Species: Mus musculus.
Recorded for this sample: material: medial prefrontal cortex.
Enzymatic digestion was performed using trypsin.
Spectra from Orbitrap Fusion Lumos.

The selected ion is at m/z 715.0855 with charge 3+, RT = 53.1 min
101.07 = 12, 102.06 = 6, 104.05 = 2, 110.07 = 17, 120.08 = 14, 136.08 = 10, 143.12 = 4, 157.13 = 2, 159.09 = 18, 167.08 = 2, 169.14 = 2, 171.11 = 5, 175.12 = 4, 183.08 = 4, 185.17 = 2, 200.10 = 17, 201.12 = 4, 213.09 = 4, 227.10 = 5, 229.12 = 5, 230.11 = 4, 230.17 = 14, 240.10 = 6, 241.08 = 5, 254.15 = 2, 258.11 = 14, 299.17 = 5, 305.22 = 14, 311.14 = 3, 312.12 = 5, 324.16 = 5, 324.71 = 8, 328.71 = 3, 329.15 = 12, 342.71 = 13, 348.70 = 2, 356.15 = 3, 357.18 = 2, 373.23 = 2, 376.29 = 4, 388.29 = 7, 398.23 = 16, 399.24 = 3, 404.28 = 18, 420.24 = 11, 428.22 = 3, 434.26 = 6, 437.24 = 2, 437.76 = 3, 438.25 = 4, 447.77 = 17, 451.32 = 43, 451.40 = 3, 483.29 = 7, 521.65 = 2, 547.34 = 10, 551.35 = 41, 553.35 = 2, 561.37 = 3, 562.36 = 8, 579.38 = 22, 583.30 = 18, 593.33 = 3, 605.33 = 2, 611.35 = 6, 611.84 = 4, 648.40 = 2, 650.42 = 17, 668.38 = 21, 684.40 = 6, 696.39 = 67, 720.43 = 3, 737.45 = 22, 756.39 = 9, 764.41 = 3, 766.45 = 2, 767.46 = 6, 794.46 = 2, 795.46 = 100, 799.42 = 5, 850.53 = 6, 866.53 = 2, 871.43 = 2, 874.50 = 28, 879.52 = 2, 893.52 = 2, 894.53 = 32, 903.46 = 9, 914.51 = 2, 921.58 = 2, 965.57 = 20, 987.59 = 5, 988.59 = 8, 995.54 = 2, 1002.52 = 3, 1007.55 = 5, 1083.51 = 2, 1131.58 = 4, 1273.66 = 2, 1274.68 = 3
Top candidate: [TMTpro]-DYLVVAQEALSAQK[TMTpro] [0.99]
Calculated mass: 2142.2182 Da
Mass error: +7.7 ppm
Intensity explained: 54%
Bond coverage: 11 of 13
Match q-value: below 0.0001
From protein: Protein KIBRA (Wwc1, Q5SXA9)
Protein's organism: Mus musculus
Labelled peaks: 795.46: b4 | 696.39: b3 | 451.32: y1 | 894.53: b5 | 737.45: y4 | 579.38: y2 | 965.57: b6 | 583.30: b2 | 200.10: int AQ | 650.42: y3 | 258.11: int QE | 305.22: whole tag | 101.07: Q immonium | 329.15: int AQE | 420.24: b1 | 136.08: Y immonium | 562.36: y2-NH3 | 483.29: y11+++ | 850.53: y5 | 767.46: a4 | 240.10: int QE-H2O | 102.06: E immonium | 299.17: int VAQ | 171.11: int VA | 201.12: int LS | 230.11: int QE-CO | 143.12: int VA-CO | 311.14: int AQE-H2O | 720.43: y4-NH3 | 561.37: y2-H2O | 428.22: int VAQE | 866.53: a5
Probably mixed in: [TMTpro]-VFPPEIVEQMGC[Carbamidomethyl]K[TMTpro], charge 3, m/z 714.73; its peaks: 551.35: b2 | 611.35: y2 | 668.38: y3 | 799.42: y4 | 874.50: b5 | 987.59: b6